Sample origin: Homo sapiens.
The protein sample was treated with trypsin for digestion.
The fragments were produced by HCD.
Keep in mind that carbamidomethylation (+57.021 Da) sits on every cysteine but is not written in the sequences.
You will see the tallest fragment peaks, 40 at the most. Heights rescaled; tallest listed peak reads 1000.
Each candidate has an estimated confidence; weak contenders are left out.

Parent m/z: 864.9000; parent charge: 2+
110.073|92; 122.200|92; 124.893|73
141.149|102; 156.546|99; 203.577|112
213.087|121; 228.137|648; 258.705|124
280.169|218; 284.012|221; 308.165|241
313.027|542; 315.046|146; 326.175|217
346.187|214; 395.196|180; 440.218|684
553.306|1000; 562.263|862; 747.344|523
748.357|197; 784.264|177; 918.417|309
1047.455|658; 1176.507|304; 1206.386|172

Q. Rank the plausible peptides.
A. (-17.03)-QTLNLEEGNGQSENGR - 99%

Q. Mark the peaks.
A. {"213.09": "b2", "228.14": "int. LN", "308.17": "b3-18", "326.18": "b3", "346.19": "y3", "440.22": "b4", "553.31": "b5", "562.26": "y5", "747.34": "y7", "918.42": "y9", "1047.46": "y10", "1176.51": "y11"}

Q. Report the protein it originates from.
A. UDP-N-acetylglucosamine transferase subunit ALG13 (ALG13, Q9NP73), residues 776 to 791.

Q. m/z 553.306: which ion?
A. The peak at m/z 553.306 belongs to b5, i.e. the first 5 residues (QTLNL), charge 1+.

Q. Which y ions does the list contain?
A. y3, y5, y7, y9, y10 and y11.